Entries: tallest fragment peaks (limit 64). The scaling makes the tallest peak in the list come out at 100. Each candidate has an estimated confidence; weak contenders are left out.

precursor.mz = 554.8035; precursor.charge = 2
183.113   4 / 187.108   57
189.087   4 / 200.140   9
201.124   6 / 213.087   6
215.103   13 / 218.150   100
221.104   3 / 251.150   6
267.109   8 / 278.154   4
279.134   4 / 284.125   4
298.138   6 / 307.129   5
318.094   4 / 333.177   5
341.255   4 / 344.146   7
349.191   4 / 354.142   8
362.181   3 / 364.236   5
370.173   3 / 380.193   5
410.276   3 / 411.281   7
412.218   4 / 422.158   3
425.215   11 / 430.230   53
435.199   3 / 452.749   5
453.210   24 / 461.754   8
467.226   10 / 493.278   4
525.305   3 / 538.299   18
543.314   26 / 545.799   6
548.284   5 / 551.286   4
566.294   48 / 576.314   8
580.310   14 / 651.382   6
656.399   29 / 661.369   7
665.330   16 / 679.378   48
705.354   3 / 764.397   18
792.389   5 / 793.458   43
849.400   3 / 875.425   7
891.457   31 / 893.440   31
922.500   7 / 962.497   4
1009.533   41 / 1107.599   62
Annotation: 218.15 is y(2) +AK, 333.18 is y(3) +D, 430.23 is y(4) +P, 543.31 is y(5) +L, 656.40 is y(6) +L, 793.46 is y(7) +H, 922.50 is y(8) +E, 461.75 is y(8) 2+, 1009.53 is y(9) +S, 187.11 is b(2) +VS, 453.21 is b(4) +EH, 566.29 is b(5) +L, 679.38 is b(6) +L, 891.46 is b(8) +PD, 962.50 is b(9) +A, 200.14 is y(2)-H2O, 201.12 is y(2)-NH3, 412.22 is y(4)-H2O, 525.31 is y(5)-H2O, 452.75 is y(8)-H2O 2+, 298.14 is b(3)-H2O, 435.20 is b(4)-H2O, 548.28 is b(5)-H2O, 661.37 is b(6)-H2O, 425.22 is a(4), 538.30 is a(5), 651.38 is a(6), 545.80 is precursor-H2O 2+, 213.09 is PD internal, 251.15 is HL internal, 267.11 is EH internal, 284.13 is PDA internal, 354.14 is SEH internal, 362.18 is EHL-H2O internal, 364.24 is HLL internal, 380.19 is EHL internal, 467.23 is SEHL internal, 493.28 is EHLL internal
Possible peptides:
- VSEHLLPDAK	0.99
Formula: C49H81N13O16
Theoretical neutral mass: 1107.5924 Da
Error: +0.0 ppm
Bond coverage: 9 of 9
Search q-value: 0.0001
Taxon: Saccharomyces cerevisiae

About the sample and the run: The sample originates from Saccharomyces cerevisiae. Recorded for this sample: material: affinity pull-down eluate. The protein sample was treated with trypsin for digestion. Measurements were performed with Orbitrap Fusion Lumos as the instrument. Where isotope peaks gave a fragment's charge, it was converted to its singly charged m/z.